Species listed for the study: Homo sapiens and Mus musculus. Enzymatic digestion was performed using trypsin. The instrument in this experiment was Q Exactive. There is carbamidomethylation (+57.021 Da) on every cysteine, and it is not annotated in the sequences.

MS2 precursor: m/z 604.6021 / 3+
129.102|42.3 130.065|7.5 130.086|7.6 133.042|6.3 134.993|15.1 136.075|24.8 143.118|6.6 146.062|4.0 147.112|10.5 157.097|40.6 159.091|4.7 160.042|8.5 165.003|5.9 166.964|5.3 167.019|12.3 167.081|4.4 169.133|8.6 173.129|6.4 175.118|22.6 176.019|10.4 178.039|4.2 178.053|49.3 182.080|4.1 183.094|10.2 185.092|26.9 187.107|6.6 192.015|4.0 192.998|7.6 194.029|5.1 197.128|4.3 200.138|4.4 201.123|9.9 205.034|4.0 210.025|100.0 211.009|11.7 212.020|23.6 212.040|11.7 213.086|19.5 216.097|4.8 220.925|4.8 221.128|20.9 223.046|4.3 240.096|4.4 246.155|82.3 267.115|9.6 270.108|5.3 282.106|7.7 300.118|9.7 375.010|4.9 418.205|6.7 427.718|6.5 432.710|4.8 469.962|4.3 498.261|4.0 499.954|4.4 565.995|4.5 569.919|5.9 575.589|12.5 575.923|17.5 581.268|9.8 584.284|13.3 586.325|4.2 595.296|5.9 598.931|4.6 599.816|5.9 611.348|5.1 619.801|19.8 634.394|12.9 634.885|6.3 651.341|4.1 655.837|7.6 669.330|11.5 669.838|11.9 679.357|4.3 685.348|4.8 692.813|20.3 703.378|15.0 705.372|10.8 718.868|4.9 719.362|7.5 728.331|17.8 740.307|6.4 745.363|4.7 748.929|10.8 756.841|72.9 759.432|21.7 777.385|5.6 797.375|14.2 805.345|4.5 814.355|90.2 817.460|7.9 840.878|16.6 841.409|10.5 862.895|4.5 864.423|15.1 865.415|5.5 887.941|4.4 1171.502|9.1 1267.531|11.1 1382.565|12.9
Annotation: 175.118 y(1) +R, 246.155 y(2) +A, 418.205 y(4) +GD, 581.268 y(5) +Y, 728.331 y(6) +F, 1171.502 y(9) +PWC, 692.813 y(11)++ +GR, 756.841 y(13)++ +GA, 814.355 y(14)++ +D, 575.589 y(15)+++ +P, 185.092 b(2) +SP, 300.118 b(3) +D, 805.345 y(14)-H2O++, 167.081 b(2)-H2O, 282.106 b(3)-H2O, 157.097 a(2), 598.931 precursor-NH3+++, 270.108 int. PDG, 133.042 C(cam) immonium, 136.075 Y immonium, 159.091 W immonium, 575.923 y(15)+++ isotope
Candidates:
1. SPDGAGRPWCFYGDAR - very high, 99%
Modifications: only the fixed ones | Formula: C79H110N24O24S | Mass error: -0.0 ppm | Backbone bonds with an ion: 10 of 15 | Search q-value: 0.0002 | From protein: Neurotrypsin (PRSS12, P56730) | Stretches of unproven order: G4-A5, G6-R7, P8-C10, G13-D14